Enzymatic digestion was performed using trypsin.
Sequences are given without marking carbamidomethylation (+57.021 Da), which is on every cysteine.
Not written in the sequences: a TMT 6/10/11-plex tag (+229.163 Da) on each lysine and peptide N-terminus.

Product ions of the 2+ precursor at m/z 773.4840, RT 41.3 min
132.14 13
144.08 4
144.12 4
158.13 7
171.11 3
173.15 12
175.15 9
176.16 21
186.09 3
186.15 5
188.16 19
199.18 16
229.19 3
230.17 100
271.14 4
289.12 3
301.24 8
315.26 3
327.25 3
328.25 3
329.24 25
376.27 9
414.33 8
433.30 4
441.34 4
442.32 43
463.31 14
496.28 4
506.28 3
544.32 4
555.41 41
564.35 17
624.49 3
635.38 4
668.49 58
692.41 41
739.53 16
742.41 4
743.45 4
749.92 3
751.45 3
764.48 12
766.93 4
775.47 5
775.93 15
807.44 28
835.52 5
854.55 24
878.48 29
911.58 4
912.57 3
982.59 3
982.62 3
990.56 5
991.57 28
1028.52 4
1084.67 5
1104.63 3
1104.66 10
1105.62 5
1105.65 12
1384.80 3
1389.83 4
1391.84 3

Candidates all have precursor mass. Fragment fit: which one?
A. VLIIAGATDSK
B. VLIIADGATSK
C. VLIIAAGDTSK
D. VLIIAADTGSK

B (VLIIADGATSK). b and y ions that find a matching peak: 12 for A, 18 for B, 14 for C and 12 for D.

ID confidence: high, 99%
Ions assigned:
230.17 cleaved tag
668.49 b4
442.32 b2
692.41 y5
555.41 b3
878.48 y7
807.44 y6
991.57 y8
329.24 b1
854.55 b6
564.35 y3
739.53 b5
463.31 y2
764.48 prec-H2O 2+
1104.66 y9
376.27 y1
301.24 a1
414.33 a2
544.32 y9-NH3 2+
911.58 b7
635.38 y4
496.28 y8 2+
982.62 b8